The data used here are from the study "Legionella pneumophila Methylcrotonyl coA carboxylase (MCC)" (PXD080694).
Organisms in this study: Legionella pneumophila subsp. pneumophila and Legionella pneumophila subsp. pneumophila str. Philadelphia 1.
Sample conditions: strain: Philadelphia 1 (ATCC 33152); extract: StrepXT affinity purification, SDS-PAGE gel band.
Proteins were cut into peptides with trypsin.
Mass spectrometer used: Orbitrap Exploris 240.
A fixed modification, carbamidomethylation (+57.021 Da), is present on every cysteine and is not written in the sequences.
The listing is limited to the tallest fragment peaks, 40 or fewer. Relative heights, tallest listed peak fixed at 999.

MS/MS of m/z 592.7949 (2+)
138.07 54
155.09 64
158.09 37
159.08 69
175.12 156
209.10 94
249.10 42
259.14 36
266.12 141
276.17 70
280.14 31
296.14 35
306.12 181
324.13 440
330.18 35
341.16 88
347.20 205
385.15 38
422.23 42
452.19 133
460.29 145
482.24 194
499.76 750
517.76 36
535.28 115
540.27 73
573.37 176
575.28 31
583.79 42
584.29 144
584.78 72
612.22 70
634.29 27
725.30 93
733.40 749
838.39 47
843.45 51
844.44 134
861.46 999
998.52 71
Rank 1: DAHQCLIATR - 0.99
Mods: only the fixed ones; Chemical formula: C48H81N17O16S; Calculated mass: 1183.5768 Da; Explained intensity: 85%; Protein match: Oxaloacetate decarboxylase alpha subunit (lpg0466, Q5ZYA6); Residues: 19-28; Order not shown by the fragments: none
Annotated peaks: y(1)-NH3 = 158.09 | a(2) = 159.08 | y(1) = 175.12 | internal AH = 209.10 | y(2)-NH3 = 259.14 | internal HQ = 266.12 | y(2) = 276.17 | a(3) = 296.14 | b(3)-H2O = 306.12 | b(3) = 324.13 | y(3)-NH3 = 330.18 | y(3) = 347.20 | y(7)-H2O²⁺ = 422.23 | b(4) = 452.19 | y(4) = 460.29 | y(8)²⁺ = 499.76 | y(9)²⁺ = 535.28 | y(5) = 573.37 | precursor-H2O²⁺ = 583.79 | b(5) = 612.22 | b(6) = 725.30 | y(6) = 733.40 | b(7) = 838.39 | y(7)-H2O = 843.45 | y(7)-NH3 = 844.44 | y(7) = 861.46 | y(8) = 998.52